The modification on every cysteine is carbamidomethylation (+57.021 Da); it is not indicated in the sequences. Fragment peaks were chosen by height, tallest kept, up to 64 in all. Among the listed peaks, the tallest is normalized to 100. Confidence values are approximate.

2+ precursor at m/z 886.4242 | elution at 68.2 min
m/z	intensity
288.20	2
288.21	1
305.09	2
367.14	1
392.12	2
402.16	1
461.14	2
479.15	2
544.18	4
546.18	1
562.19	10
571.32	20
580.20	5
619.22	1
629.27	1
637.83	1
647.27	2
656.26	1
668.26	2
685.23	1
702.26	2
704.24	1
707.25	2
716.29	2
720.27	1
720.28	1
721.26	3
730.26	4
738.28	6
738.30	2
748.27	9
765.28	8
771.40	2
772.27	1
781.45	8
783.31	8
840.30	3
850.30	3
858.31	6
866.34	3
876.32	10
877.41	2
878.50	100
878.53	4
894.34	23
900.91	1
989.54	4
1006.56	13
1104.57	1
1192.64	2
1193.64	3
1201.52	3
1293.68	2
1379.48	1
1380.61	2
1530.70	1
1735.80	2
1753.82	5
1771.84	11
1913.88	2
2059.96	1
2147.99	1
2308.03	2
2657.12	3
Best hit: CSGSSTWQPPLPADLR
Certainty: near certain
Close rivals: none
Molecular formula: C76H118N22O25S
Calculated mass: 1770.8359 Da
Precursor mass error: -1.2 ppm
Cleavages seen: 9 of 15
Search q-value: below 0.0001
From protein: Complement component 6, duplicate 2 (LOC116034818, A0A8D0DE00)
Position in protein: 778-793
Measured neutral mass: 1770.834 Da
Assignments:
* 288.20 = y2
* 305.09 = b3
* 392.12 = b4
* 461.14 = b5-H2O
* 479.15 = b5
* 562.19 = b6-H2O
* 571.32 = y5
* 580.20 = b6
* 748.27 = b7-H2O
* 781.45 = y7
* 866.34 = a8
* 876.32 = b8-H2O
* 877.41 = prec-H2O 2+
* 878.50 = y8
* 894.34 = b8
* 989.54 = y9-NH3
* 1006.56 = y9
* 1192.64 = y10
* 1193.64 = y10 M+1
* 1201.52 = b11
* 1293.68 = y11
* 1771.84 = prec

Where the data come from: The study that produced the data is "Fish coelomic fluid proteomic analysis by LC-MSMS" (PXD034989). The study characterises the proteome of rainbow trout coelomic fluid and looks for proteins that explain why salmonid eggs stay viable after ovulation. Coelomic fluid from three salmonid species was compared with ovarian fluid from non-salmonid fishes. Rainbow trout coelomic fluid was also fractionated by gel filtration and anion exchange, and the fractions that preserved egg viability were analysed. Proteolysis: trypsin. Source instrument: timsTOF Pro.